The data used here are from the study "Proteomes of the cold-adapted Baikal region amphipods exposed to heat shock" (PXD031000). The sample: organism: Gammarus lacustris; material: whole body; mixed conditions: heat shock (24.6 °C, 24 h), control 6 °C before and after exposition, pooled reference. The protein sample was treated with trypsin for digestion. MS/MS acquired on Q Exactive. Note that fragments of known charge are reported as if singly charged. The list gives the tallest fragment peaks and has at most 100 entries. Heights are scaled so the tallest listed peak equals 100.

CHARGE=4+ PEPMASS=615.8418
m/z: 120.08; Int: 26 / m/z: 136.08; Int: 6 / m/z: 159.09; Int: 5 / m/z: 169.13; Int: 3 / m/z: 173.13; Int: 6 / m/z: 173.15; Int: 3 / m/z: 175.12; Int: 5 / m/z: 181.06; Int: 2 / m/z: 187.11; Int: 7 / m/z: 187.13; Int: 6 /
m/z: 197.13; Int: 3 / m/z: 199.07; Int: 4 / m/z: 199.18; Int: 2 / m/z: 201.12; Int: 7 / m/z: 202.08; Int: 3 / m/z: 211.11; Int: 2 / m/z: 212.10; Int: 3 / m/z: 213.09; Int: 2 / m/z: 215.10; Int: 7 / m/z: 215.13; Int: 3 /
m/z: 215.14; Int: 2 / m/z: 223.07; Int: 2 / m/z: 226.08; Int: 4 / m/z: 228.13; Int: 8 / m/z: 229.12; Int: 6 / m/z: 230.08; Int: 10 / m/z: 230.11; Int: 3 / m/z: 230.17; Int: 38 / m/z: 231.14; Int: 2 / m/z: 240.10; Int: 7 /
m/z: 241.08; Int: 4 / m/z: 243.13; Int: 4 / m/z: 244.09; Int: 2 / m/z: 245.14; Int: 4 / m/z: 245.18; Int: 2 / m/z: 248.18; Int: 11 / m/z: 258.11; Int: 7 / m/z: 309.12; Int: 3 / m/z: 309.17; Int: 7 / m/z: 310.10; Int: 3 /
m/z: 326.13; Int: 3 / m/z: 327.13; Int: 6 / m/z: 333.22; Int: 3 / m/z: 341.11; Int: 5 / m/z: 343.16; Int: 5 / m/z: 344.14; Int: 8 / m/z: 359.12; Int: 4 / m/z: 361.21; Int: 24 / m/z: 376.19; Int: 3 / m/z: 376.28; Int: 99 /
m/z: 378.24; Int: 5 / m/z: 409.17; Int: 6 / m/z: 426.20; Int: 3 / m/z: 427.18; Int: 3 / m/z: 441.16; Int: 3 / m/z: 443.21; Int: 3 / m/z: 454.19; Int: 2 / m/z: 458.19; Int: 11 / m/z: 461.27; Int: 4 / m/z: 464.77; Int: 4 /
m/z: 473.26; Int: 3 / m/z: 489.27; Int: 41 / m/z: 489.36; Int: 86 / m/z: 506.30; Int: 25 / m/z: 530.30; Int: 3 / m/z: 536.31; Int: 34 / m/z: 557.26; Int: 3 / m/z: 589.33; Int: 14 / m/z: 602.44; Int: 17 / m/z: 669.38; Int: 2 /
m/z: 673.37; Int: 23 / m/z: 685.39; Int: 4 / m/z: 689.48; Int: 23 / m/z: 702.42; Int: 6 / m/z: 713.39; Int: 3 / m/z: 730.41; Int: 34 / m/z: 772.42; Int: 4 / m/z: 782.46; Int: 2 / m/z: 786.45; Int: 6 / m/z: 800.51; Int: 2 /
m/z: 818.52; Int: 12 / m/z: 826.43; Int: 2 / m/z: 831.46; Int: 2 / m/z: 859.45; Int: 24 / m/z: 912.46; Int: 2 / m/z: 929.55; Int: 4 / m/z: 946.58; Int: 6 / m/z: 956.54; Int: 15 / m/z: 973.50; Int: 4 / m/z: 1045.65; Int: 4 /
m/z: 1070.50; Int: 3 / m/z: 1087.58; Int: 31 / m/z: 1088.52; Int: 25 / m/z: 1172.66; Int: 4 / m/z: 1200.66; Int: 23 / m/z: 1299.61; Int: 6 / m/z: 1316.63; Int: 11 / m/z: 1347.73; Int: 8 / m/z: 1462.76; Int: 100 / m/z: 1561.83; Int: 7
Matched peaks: 376.28 y1, 536.31 y2, 673.37 y3, 786.45 y4, 772.42 b4, 956.54 b6, 1087.58 b7, 1200.66 b8, 1347.73 b9, 1462.76 b10, 1561.83 b11, 826.43 b5-NH3, 1172.66 a8, 376.19 internal LFD, 443.21 internal Q[+0.9840]EAL, 120.08 imm F, 230.17 whole tag
Possible identities:
  [+229.1629]-QRQ[+0.9840]EALMLFDVLIHC[+57.0215]K[+229.1629], 90%
Mods: a TMT 6/10/11-plex tag on the N-terminus, deamidation on Q3, carbamidomethylation on C15 and a TMT 6/10/11-plex tag on K16
Formula: C104[13C]8H184N26[15N]2O29S2
Precursor error: -2.2 ppm
Matched intensity: 40%
Bond coverage: 11 of 15
Neutral mass: 2459.338 Da